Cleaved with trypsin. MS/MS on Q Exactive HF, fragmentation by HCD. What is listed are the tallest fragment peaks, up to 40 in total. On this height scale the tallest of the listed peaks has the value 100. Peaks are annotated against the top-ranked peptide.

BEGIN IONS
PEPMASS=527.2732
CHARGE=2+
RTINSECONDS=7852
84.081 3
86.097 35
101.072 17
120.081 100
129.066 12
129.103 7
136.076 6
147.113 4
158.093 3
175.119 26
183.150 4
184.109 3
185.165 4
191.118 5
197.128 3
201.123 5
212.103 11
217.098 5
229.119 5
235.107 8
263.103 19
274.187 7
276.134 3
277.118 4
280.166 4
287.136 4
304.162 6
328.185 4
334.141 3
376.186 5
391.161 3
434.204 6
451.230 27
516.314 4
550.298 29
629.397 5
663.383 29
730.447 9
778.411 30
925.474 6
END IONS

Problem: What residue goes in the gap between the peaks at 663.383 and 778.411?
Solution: The gap comes to 115.028. The residue that fits is aspartate (D), residue mass 115.027.

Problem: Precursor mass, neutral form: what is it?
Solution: 1052.532 Da, found by subtracting 1.00728 from the m/z and multiplying the difference by 2.

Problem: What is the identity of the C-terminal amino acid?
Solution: Arginine [R].

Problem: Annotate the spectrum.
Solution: Imm-K-NH3 at 84.081, Imm-L/I at 86.097, Imm-F at 120.081, y1-NH3+ at 158.093, y1+ at 175.119, int. DI-CO at 201.123, int. DI at 229.119, b2+ at 276.134, int. FQ(deam) at 277.118, y2-NH3+ at 287.136, y2+ at 304.162, int. DIV at 328.185, int. VFQ(deam) at 376.186, b3+ at 391.161, y3-NH3+ at 434.204, y3+ at 451.230, y4+ at 550.298, y5+ at 663.383, y6+ at 778.411

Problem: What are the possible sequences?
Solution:
  M(ox)KDIVFQ(deam)R [0.98]

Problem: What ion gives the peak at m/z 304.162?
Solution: What appears at m/z 304.162 is y2+, namely the last 2 residues (QR), charge 1+.